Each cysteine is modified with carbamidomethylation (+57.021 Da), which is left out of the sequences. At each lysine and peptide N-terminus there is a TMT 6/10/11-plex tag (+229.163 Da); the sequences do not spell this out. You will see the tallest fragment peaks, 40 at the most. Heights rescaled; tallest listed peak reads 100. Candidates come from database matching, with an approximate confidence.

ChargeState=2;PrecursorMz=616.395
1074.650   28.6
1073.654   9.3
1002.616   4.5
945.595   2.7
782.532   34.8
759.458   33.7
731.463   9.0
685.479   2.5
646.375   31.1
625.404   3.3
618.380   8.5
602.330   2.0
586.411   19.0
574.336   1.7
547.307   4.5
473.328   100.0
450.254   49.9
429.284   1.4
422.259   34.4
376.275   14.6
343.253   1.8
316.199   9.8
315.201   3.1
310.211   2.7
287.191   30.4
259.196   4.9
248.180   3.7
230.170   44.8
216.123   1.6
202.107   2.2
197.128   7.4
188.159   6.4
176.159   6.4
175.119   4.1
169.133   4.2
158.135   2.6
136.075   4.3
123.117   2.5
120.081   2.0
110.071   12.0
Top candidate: GYPVLPK
Confidence in the match: high
Not ruled out: nothing close
Mods: only the fixed ones; Formula: C54[13C]8H100N10[15N]2O13; Calculated monoisotopic mass: 1230.7742 Da; Bonds covered: 6 of 6; Protein match: NADP-dependent oxidoreductase domain-containing protein (NEMVEDRAFT_v1g190239, A7SIT3); Precursor neutral mass: 1230.775 Da
Ion assignments:
y1 +K	376.28
y2 +P	473.33
y3 +L	586.41
y4 +V	685.48
y5 +P	782.53
y6 +Y	945.60
b1 +G	287.19
b2 +Y	450.25
b3 +P	547.31
b4 +V	646.38
b5 +L	759.46
a1	259.20
a2	422.26
a4	618.38
a5	731.46
PV-CO internal	169.13
PV internal	197.13
PVL internal	310.21
imm(Y)	136.08
tag ion	230.17

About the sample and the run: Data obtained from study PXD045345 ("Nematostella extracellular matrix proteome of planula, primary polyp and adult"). The sample originates from Nematostella vectensis. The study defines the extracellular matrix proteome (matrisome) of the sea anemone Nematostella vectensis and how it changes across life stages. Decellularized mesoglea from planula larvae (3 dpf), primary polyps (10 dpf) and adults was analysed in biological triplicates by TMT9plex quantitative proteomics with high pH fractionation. Experimental condition: material: decellularized mesoglea (extracellular matrix). The protease used was trypsin. The peptides were measured on Q Exactive.